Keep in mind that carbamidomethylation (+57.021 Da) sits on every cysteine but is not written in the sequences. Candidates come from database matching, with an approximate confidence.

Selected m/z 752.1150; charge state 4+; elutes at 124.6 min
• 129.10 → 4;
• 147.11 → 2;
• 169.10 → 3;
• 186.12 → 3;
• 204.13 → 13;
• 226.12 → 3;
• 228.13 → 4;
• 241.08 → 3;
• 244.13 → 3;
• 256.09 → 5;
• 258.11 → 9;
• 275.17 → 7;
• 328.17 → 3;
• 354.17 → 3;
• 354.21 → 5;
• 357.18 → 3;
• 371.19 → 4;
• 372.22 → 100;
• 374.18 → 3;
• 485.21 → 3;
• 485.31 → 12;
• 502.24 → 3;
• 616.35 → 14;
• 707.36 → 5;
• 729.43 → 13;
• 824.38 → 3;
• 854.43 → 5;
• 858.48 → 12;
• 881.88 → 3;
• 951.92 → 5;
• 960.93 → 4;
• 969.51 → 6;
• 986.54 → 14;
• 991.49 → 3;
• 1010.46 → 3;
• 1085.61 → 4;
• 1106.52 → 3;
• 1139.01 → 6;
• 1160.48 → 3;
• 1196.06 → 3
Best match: GRGGPPGQFHDNANGGQN[+0.9840]GTVQEIMIPAGK
Posterior probability: 0.80
Could also be: GRGGPPGQFHDNAN[+0.9840]GGQNGTVQEIMIPAGK (confidence 0.15)
The doubt is over which residue is modified.
Protein's organism: Homo sapiens | Observed mass: 3004.431 Da
Explained peaks, taking the likeliest candidate: y1 (147.11); y2 (204.13); y3 (275.17); y4 (372.22); y5 (485.31); y6 (616.35); y7 (729.43); y8 (858.48); y9 (986.54); y10 (1085.61); b4 (328.17); b8 (707.36); b9 (854.43); b10 (991.49); b11 (1106.52); b17++ (824.38); b18++ (881.88); b20++ (960.93); b21++ (1010.46); b23++ (1139.01); y1-H2O (129.10); y2-H2O (186.12); y4-H2O (354.21); y9-NH3 (969.51); b20-H2O++ (951.92); PA internal (169.10); PAG internal (226.12); VQ internal (228.13); QE internal (258.11); VQE internal (357.18); QEI internal (371.19); EIM internal (374.18); QEIM internal (502.24)

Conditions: Material from Homo sapiens was analysed. Recorded for this sample: strain: HEK293T; material: cells; method: Q Exactive, data-dependent MS/MS. Protease: trypsin. These are HCD spectra.